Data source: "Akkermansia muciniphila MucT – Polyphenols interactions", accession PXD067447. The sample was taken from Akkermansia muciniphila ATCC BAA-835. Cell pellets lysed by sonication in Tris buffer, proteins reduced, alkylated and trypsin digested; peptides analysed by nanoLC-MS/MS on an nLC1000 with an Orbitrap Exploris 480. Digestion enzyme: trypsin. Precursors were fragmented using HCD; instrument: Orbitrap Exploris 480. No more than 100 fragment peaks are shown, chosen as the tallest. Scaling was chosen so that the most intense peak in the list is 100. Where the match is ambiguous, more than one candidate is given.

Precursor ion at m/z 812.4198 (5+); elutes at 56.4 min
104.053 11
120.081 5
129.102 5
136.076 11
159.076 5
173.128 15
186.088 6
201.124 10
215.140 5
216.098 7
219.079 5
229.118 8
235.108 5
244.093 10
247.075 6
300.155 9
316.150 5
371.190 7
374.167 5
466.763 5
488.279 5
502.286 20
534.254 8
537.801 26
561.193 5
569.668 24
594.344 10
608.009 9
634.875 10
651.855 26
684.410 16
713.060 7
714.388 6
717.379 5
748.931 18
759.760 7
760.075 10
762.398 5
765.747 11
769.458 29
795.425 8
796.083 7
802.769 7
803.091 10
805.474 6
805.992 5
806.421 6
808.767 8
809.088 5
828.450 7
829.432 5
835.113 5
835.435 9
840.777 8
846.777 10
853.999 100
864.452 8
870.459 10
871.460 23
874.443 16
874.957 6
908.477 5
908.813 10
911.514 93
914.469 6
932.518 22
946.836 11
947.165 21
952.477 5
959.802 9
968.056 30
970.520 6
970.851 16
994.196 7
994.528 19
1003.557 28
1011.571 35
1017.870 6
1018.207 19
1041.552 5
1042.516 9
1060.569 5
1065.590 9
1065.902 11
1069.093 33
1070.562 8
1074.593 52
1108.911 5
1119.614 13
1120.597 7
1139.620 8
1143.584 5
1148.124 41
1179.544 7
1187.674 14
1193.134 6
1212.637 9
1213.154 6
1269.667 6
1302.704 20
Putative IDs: {"SLAERIVYAAIDM(+15.99)ANEGTDSIDPLEVITRAIENAKPR": "strong"}
Mods: oxidation on M13
Error: -4.0 ppm
Matched intensity: 67%
Bonds covered: 22 of 36
Taxon: Akkermansia muciniphila
Residues the ladder does not order: S1-L2, A3-V7, I27-I31, E32-R37
What each peak is:
104.053,immonium M
136.076,immonium Y
159.076,internal-GT
173.128,a2
186.088,internal-AN
201.124,b2
215.140,internal-IT
216.098,internal-NE-CO
219.079,internal-M(+15.99)A
229.118,internal-ID
235.108,internal-YA
244.093,internal-NE
300.155,internal-AID
316.150,internal-DSI
371.190,internal-AAID
466.763,b8++
502.286,b9++
537.801,b10++
569.668,y15+++
594.344,b11++
608.009,y16+++
634.875,y11++
651.855,b12++
684.410,y12++
713.060,y19+++
714.388,y6
748.931,y13++
765.747,y21+++
769.458,b7
805.474,y14++
808.767,y22+++
846.777,y23+++
853.999,y15++
870.459,y24+++
911.514,y16++
932.518,b8
968.056,y17++
1003.557,b9
1011.571,y18++
1060.569,y19-NH3++
1069.093,y19++
1074.593,b10
1119.614,y20++
1148.124,y21++
1187.674,b11
1212.637,y22++
1269.667,y23++
1302.704,b12